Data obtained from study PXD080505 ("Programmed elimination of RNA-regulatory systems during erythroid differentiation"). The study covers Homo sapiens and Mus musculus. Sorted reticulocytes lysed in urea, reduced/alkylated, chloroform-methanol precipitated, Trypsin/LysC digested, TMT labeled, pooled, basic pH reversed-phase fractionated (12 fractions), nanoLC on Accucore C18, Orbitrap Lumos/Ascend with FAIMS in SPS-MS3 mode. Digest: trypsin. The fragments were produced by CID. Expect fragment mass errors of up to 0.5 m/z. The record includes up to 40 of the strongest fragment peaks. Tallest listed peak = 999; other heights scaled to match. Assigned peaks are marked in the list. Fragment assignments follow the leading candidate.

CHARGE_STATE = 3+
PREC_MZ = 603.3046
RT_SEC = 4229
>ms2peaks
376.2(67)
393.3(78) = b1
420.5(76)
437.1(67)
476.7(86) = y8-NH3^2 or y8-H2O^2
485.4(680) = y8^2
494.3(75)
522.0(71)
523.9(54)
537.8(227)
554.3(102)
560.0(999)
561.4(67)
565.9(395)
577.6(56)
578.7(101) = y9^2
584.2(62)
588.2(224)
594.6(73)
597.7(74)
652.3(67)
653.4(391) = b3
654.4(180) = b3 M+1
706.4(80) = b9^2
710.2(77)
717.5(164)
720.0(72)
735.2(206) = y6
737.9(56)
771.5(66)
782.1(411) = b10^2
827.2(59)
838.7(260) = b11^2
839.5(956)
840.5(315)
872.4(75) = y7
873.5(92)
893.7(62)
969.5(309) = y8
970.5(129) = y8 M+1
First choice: [+229.1629]-YPYWPHQPIENL and a sodium ion in place of a proton (+21.982 Da), position not fixed by the fragments - highly likely, 90%